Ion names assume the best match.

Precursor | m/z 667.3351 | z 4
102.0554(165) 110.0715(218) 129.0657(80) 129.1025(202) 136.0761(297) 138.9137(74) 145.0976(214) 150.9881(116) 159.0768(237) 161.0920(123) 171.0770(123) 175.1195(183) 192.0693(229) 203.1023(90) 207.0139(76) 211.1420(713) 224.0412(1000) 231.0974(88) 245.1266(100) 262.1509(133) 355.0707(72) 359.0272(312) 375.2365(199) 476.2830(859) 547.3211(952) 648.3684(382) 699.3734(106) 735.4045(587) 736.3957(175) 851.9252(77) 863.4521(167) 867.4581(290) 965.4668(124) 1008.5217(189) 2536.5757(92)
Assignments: y1 +R = 175.1195 | y2 +S = 262.1509 | y3 +I = 375.2365 | y4 +T = 476.2830 | y5 +A = 547.3211 | y6 +T = 648.3684 | y7 +S = 735.4045 | y9 +GA = 863.4521 | b8 = 965.4668 | b14^2 = 851.9252 | y2-NH3 = 245.1266 | int. GA = 129.0657 | int. TG = 159.0768 | int. ET-CO = 203.1023 | int. ET = 231.0974 | imm E = 102.0554 | imm H = 110.0715 | imm Y = 136.0761
Peptide call: MLREGNTYHKIETETGASTATISR
Match probability: 90%
Modified residues: none | Mass error: -0.6 ppm | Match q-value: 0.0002 | Taxon: Bacillus subtilis | Observed mass: 2665.311 Da | Stretches of unproven order: M1-Y8, H9-E14, G16-A17

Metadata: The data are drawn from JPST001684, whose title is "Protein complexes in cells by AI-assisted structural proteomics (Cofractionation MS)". The sample was prepared from Bacillus subtilis subsp. subtilis str. 168. Sample details: strain: 168. Proteins were proteolysed with trypsin. The instrument used was Q Exactive.